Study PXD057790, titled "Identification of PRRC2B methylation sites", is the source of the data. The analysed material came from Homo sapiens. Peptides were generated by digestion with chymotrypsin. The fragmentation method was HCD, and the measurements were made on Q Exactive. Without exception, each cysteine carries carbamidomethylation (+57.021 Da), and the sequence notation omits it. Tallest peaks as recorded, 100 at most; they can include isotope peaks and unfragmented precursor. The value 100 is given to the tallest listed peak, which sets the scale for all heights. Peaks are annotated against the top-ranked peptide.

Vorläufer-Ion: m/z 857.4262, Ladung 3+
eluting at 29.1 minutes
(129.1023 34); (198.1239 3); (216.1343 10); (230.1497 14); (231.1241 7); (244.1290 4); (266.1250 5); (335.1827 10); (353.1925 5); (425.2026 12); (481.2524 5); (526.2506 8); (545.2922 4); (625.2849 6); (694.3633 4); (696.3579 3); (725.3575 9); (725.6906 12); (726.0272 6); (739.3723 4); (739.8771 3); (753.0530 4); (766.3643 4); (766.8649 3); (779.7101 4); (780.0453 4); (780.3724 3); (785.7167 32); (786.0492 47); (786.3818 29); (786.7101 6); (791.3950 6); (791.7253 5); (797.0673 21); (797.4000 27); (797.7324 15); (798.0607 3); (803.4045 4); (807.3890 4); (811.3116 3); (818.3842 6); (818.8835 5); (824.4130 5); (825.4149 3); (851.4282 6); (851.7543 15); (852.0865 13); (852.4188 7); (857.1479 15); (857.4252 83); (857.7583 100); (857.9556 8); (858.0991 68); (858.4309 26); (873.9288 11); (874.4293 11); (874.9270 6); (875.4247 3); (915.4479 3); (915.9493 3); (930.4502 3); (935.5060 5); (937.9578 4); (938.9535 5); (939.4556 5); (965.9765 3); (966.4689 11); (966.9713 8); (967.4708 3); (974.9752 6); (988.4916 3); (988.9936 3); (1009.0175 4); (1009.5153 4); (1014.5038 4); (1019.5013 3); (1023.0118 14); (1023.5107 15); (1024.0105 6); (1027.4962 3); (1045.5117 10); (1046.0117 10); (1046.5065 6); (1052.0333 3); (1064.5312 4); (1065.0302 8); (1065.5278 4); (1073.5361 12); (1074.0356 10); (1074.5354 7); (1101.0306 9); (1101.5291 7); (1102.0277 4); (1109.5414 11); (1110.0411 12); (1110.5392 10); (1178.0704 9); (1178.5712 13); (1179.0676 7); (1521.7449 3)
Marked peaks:
b2-H2O+ 198.1239
b2+ 216.1343
int TK 230.1497
int KD 244.1290
int HQ 266.1250
b3-H2O+ 335.1827
b3+ 353.1925
y3+ 425.2026
b4+ 481.2524
y4+ 526.2506
b6+ 694.3633
y6+ 696.3579
y20+++ 785.7167
y20+++ isotope 786.0492
y20+++ 2nd isotope 786.3818
y20+++ 3rd isotope 786.7101
y7-NH3+ 807.3890
y14++ 818.3842
y14++ isotope 818.8835
y7+ 824.4130
y7+ isotope 825.4149
precursor-H2O+++ 851.4282
precursor-NH3+++ 851.7543
precursor-NH3+++ isotope 852.0865
precursor-NH3+++ 2nd isotope 852.4188
precursor+++ 857.4252
precursor+++ isotope 857.7583
precursor+++ 2nd isotope 858.0991
precursor+++ 3rd isotope 858.4309
b15++ 873.9288
b15++ isotope 874.4293
b15++ 2nd isotope 874.9270
b15++ 3rd isotope 875.4247
y16-NH3++ 930.4502
b8+ 935.5060
b16++ 937.9578
y16++ 938.9535
y16++ isotope 939.4556
b17++ 966.4689
b17++ isotope 966.9713
b17++ 2nd isotope 967.4708
y17++ 988.4916
y17++ isotope 988.9936
b18-NH3++ 1014.5038
b18++ 1023.0118
b18++ isotope 1023.5107
b18++ 2nd isotope 1024.0105
y18++ 1045.5117
y18++ isotope 1046.0117
y18++ 2nd isotope 1046.5065
b19-H2O++ 1064.5312
b19-NH3++ 1065.0302
b19-NH3++ isotope 1065.5278
b19++ 1073.5361
b19++ isotope 1074.0356
b19++ 2nd isotope 1074.5354
y19-NH3++ 1101.0306
y19-NH3++ isotope 1101.5291
y19-NH3++ 2nd isotope 1102.0277
y19++ 1109.5414
y19++ isotope 1110.0411
y19++ 2nd isotope 1110.5392
y20++ 1178.0704
y20++ isotope 1178.5712
y20++ 2nd isotope 1179.0676
Ranking:
  SKHQNVQLPREGQEDQGLTKDY [0.99]
Modified residues: none | Elemental formula: C108H172N34O39 | Explained intensity: 77% | Cleavages seen: 11 of 21 | Organism: Homo sapiens | Observed mass: 2569.257 Da | Order taken from the database: S1-K2, Q7-L8, P9-D15, K20-Y22